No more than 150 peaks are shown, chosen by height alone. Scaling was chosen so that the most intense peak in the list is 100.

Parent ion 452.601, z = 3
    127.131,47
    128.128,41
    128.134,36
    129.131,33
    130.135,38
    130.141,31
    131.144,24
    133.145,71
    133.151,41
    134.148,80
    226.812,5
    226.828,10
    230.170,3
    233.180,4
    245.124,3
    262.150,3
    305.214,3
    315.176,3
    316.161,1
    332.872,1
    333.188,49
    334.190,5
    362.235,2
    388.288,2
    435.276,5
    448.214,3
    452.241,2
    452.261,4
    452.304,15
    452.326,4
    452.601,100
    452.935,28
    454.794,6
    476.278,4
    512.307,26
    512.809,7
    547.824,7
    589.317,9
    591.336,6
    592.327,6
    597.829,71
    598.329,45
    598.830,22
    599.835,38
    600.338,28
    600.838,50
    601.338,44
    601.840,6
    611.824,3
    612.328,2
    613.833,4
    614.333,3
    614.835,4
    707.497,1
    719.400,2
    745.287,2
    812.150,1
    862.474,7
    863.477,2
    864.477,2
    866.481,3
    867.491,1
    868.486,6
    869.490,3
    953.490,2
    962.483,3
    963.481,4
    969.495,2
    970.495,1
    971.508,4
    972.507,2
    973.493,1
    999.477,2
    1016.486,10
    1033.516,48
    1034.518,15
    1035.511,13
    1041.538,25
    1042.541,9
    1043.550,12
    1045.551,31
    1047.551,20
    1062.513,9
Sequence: [TMTpro]-GNK[TMTpro]DASR (99%)
Modified residues: a TMTpro tag on the N-terminus and a TMTpro tag on K3 | Formula: C44[13C]14H100N14[15N]4O18 | Bonds covered: 6 of 6 | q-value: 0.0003 | Precursor neutral mass: 1354.781 Da | Stretches of unproven order: none
Peaks accounted for: 262.150 y2, 333.188 y3, 448.214 y4, 362.235 b1, 476.278 b2, 454.794 b3++, 512.307 b4++, 547.824 b5++, 591.336 b6++, 245.124 y2-NH3, 315.176 y3-H2O, 316.161 y3-NH3, 452.601 precursor+++, 305.214 intact tag, 127.131 reporter, 128.128 reporter, 128.134 reporter, 129.131 reporter, 130.135 reporter, 130.141 reporter, 131.144 reporter, 133.145 reporter, 133.151 reporter, 134.148 reporter, 334.190 y3 isotope, 452.935 precursor+++ isotope, 512.809 b4++ isotope

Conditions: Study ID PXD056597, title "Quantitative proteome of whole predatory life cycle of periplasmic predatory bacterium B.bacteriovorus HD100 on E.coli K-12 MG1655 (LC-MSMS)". Source organism: Bdellovibrio bacteriovorus HD100. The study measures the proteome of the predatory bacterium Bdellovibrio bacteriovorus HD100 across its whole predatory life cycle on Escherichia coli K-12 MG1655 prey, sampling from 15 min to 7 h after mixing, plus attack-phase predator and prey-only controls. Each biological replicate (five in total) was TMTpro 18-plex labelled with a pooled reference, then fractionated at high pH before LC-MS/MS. Sample details: strain: HD100 and K-12 MG1655; material: cell pellet; genotype: wild type; medium: Ca/HEPES buffer. The proteins had been digested by trypsin. Recorded on Orbitrap Fusion Lumos.